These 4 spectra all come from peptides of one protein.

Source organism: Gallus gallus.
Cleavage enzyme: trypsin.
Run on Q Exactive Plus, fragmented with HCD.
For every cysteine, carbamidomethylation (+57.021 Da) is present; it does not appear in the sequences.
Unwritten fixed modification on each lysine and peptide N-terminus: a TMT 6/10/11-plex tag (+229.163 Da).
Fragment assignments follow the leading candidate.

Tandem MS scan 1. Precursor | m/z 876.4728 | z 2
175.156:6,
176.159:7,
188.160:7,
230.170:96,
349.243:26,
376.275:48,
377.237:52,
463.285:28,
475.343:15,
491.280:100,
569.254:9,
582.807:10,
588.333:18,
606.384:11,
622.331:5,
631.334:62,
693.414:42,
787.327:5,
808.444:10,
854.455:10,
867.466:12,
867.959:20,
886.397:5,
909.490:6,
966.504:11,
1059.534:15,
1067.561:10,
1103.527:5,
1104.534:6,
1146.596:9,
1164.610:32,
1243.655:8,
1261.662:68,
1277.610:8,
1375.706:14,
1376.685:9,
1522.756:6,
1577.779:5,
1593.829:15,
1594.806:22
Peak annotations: {"376.275": "y1 +K", "475.343": "y2 +V", "606.384": "y3 +M", "693.414": "y4 +S", "808.444": "y5 +D", "909.490": "y6 +T", "966.504": "y7 +G", "1067.561": "y8 +T", "1164.610": "y9 +P", "582.807": "y9^2+", "1261.662": "y10 +P", "631.334": "y10^2+", "1375.706": "y11 +N", "377.237": "b1 +F", "491.280": "b2 +N", "588.333": "b3 +P", "1059.534": "b8", "1277.610": "b10 +SM", "1146.596": "y9-H2O", "1243.655": "y10-H2O", "622.331": "y10-H2O^2+", "349.243": "a1", "463.285": "a2", "867.466": "precursor-H2O^2+", "867.959": "precursor-NH3^2+", "569.254": "internal-PPTGTD", "230.170": "cleaved tag"}
What it could be:
1) FNPPTGTDSMVK - very strong

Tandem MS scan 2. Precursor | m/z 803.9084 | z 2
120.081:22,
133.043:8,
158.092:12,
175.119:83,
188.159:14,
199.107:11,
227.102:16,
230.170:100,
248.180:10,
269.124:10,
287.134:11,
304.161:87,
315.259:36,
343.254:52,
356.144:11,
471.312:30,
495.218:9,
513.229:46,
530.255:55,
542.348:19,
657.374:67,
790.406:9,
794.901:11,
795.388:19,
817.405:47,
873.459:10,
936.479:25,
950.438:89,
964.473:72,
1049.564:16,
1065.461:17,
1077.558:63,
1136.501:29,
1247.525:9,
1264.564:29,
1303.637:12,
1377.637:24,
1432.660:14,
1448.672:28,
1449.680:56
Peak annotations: {"175.119": "y1 +R", "304.161": "y2 +E", "530.255": "y4 +PE", "790.406": "y6 +FI", "950.438": "y7 +C", "1065.461": "y8 +D", "1136.501": "y9 +A", "1264.564": "y10 +Q", "343.254": "b1 +L", "471.312": "b2 +Q", "542.348": "b3 +A", "657.374": "b4 +D", "817.405": "b5 +C", "964.473": "b6 +F", "1077.558": "b7 +I", "158.092": "y1-NH3", "287.134": "y2-NH3", "513.229": "y4-NH3", "1247.525": "y10-NH3", "315.259": "a1", "936.479": "a6", "1049.564": "a7", "794.901": "precursor-H2O^2+", "795.388": "precursor-NH3^2+", "199.107": "internal-PE-CO", "227.102": "internal-PE", "356.144": "internal-PEE", "120.081": "immonium F", "133.043": "immonium C(cam)", "230.170": "cleaved tag"}
What it could be:
1) LQADCFIPEER - very strong

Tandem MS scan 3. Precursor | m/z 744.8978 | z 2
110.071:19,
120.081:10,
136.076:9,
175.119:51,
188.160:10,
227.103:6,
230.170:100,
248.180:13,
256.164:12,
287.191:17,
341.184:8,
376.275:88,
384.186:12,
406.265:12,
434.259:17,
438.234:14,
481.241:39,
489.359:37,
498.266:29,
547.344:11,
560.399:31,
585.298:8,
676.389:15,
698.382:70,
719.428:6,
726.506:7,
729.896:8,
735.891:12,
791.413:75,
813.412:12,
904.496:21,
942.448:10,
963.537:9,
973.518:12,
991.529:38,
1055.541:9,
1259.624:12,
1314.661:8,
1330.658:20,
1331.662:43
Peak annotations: {"175.119": "y1 +R", "498.266": "y4 +PPE", "585.298": "y5 +S", "698.382": "y6 +L", "813.412": "y7 +D", "942.448": "y8 +E", "1055.541": "y9 +L", "287.191": "b1 +G", "434.259": "b2 +F", "547.344": "b3 +L", "676.389": "b4 +E", "791.413": "b5 +D", "904.496": "b6 +L", "991.529": "b7 +S", "384.186": "y3-NH3", "481.241": "y4-NH3", "341.184": "y6-NH3^2+", "973.518": "b7-H2O", "406.265": "a2", "963.537": "a7", "735.891": "precursor-H2O^2+", "227.103": "internal-PE", "120.081": "immonium F", "230.170": "cleaved tag"}
What it could be:
1) GFLEDLSPPER - very strong

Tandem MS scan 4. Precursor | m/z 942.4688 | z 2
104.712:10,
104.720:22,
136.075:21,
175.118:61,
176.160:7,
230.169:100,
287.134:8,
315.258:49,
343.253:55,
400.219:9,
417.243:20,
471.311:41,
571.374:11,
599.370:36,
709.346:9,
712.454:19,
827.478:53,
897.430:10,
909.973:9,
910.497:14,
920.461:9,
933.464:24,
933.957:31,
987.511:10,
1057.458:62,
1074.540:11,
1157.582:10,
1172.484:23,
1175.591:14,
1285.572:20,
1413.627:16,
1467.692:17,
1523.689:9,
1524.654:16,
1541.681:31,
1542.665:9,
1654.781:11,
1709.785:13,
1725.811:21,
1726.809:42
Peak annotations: {"175.118": "y1 +R", "417.243": "y3 +LE", "709.346": "y5 +YE", "897.430": "y7 +ST", "1057.458": "y8 +C", "1172.484": "y9 +D", "1285.572": "y10 +L", "1413.627": "y11 +Q", "1541.681": "y12 +Q", "343.253": "b1 +I", "471.311": "b2 +Q", "599.370": "b3 +Q", "712.454": "b4 +L", "827.478": "b5 +D", "987.511": "b6 +C", "1074.540": "b7 +S", "1175.591": "b8 +T", "1467.692": "b10 +YE", "287.134": "y2-NH3", "400.219": "y3-NH3", "1523.689": "y12-H2O", "1524.654": "y12-NH3", "1157.582": "b8-H2O", "315.258": "a1", "571.374": "a3", "933.464": "precursor-H2O^2+", "933.957": "precursor-NH3^2+", "136.075": "immonium Y", "230.169": "cleaved tag"}
What it could be:
1) IQQLDCSTYELER - very strong

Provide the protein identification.
Nuclear pore complex protein Nup98-Nup96 (NUP98, A0A8V0XI70).